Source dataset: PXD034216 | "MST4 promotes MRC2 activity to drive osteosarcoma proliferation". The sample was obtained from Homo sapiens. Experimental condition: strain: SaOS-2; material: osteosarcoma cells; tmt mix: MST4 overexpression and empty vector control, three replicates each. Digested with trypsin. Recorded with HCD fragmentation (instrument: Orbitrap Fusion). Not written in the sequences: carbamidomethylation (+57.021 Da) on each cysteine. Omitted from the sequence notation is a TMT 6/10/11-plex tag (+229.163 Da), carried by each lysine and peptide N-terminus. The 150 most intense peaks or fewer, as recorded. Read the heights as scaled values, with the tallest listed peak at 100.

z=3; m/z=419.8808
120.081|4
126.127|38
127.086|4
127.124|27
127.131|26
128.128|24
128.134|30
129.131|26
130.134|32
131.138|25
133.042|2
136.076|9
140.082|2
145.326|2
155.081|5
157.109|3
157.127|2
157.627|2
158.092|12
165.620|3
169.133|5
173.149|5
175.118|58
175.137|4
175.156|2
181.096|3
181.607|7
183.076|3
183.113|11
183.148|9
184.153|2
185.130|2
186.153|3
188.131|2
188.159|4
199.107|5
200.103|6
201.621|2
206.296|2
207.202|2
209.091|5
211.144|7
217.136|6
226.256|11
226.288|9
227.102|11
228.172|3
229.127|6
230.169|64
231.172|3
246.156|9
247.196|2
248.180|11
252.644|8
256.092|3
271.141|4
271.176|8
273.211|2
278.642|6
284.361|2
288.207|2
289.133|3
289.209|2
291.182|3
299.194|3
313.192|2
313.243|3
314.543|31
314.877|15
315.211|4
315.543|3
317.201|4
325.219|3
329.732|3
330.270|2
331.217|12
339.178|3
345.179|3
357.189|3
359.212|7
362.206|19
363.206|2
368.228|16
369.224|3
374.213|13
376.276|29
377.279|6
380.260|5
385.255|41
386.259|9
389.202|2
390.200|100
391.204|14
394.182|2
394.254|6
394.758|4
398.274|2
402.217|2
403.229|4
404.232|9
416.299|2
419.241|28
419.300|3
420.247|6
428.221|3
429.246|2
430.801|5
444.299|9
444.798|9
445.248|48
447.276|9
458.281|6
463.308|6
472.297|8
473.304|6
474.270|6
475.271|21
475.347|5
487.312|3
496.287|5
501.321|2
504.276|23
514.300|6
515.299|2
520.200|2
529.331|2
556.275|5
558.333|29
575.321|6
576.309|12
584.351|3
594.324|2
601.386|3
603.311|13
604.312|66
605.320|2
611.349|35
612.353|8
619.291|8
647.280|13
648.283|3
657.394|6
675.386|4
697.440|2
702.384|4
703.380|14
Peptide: CPCPEPLR
Assignment confidence: very high
Elemental formula: C50[13C]4H89N14[15N]O15S2 | Taxon: Homo sapiens
Labelled peaks: 126.13 is reporter, 127.12 is reporter, 127.13 is reporter, 128.13 is reporter, 128.13 is reporter, 129.13 is reporter, 130.13 is reporter, 131.14 is reporter, 133.04 is immonium C(cam), 157.11 is y1-H2O+, 158.09 is y1-NH3+, 175.12 is y1+, 230.17 is intact tag, 231.17 is intact tag isotope, 271.18 is y2-NH3+, 288.21 is y2+, 362.21 is a1+, 363.21 is a1+ isotope, 368.23 is y3-NH3+, 385.26 is y3+, 386.26 is y3+ isotope, 390.20 is b1+, 391.20 is b1+ isotope, 496.29 is y4-H2O+, 514.30 is y4+, 515.30 is y4+ isotope, 594.32 is y5-NH3+, 611.35 is y5+, 612.35 is y5+ isotope, 619.29 is a3+, 647.28 is b3+, 648.28 is b3+ isotope